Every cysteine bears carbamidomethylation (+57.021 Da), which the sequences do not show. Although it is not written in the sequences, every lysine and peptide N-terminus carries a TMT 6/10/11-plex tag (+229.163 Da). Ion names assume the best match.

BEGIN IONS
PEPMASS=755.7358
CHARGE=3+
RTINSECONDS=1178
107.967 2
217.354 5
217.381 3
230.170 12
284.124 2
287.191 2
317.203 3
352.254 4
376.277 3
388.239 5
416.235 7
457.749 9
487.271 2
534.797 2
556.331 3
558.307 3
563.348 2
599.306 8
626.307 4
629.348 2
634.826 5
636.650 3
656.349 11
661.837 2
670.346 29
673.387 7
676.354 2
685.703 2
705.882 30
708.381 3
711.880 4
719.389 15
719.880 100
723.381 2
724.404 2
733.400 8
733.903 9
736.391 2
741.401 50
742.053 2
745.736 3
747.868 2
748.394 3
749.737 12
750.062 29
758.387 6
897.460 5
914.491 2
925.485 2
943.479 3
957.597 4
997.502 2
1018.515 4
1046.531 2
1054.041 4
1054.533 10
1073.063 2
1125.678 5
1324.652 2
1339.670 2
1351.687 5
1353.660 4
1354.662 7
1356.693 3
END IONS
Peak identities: no ion series assigned
Candidate sequences: unidentified
Neutral mass: 2264.186 Da

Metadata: The analysed material came from Rattus norvegicus. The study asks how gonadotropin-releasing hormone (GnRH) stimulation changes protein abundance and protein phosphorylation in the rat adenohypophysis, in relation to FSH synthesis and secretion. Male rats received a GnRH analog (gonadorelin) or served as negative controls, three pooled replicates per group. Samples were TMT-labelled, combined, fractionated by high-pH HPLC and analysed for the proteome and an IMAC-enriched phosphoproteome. The sample: material: adenohypophysis; multiplexed conditions: negative control and GnRH (gonadorelin) treated. Protease for the digest: trypsin. The instrument in this experiment was Q Exactive HF; ions were fragmented by HCD.